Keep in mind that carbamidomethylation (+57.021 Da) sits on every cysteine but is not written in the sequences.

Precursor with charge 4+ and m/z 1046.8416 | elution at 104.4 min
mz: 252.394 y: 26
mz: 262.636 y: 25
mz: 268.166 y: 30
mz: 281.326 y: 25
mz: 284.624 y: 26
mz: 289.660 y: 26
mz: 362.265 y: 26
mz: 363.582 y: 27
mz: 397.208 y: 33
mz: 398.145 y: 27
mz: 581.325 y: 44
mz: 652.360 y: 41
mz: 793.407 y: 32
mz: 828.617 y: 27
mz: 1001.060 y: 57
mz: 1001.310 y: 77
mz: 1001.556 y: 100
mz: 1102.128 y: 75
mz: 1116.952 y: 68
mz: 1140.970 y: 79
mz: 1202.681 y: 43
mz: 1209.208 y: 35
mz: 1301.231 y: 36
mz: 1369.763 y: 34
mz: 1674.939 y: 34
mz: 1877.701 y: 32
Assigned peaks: y15 (1674.939) | y20^2+ (1102.128) | y24^2+ (1301.231) | y25^2+ (1369.763) | y31^3+ (1116.952) | b6 (581.325) | b7 (652.360) | int. PGL (268.166) | int. PGLE (397.208)
Candidates:
1. LAPGLEALAPTIDALHDAVITLSQVVNPLSNIADRIPLPR (prob. 0.60)
Precursor neutral mass: 4183.337 Da

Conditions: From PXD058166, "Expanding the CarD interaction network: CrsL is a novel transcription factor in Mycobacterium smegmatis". The origin of the sample is Mycolicibacterium smegmatis. Experimental condition: material: cells; genotype: ApeB-FLAG; treatment: anhydrotetracycline induction; dose: 10 ng/mL anhydrotetracycline; time: stationary phase (24 h); medium: Middlebrook 7H9 with 0.2% glycerol and 0.05% Tween 80; extract: anti-FLAG immunoprecipitation eluate. enzyme=trypsin. These are HCD spectra acquired on Orbitrap Fusion Lumos.